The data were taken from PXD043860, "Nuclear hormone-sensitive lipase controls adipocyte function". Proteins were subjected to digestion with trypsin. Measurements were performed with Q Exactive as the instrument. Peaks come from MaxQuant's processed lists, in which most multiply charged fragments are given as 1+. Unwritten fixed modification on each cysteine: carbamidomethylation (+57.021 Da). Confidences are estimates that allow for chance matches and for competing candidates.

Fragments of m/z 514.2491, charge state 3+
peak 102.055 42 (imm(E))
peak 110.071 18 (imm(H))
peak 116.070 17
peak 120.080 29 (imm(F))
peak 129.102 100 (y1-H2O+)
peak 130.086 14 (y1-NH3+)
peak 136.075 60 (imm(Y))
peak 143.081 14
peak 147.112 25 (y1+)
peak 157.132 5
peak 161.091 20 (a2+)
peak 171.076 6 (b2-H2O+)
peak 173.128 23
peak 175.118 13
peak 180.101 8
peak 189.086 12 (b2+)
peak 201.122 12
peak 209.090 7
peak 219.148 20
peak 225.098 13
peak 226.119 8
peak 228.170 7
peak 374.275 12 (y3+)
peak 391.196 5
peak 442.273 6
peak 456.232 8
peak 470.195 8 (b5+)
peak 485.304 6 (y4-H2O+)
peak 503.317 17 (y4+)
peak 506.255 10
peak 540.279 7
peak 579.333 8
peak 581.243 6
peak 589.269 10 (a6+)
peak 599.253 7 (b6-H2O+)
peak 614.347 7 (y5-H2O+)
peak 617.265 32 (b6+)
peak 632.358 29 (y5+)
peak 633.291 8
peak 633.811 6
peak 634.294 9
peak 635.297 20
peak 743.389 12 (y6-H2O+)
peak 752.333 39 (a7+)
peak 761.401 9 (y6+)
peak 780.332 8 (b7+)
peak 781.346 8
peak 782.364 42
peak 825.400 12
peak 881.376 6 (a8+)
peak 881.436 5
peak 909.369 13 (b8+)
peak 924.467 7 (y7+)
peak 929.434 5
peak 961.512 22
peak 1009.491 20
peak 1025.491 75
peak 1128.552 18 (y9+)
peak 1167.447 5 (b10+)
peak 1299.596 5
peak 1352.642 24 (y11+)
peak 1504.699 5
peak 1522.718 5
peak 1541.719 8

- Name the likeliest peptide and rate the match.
  STSHGFYEEEVKK, 99%

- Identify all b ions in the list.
  b2, b5, b6, b7, b8 and b10.

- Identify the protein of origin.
  Ethylmalonyl-CoA decarboxylase (ECHDC1, Q9NTX5), residues 33 to 45.

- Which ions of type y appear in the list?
  y1, y3, y4, y5, y6, y7, y9 and y11.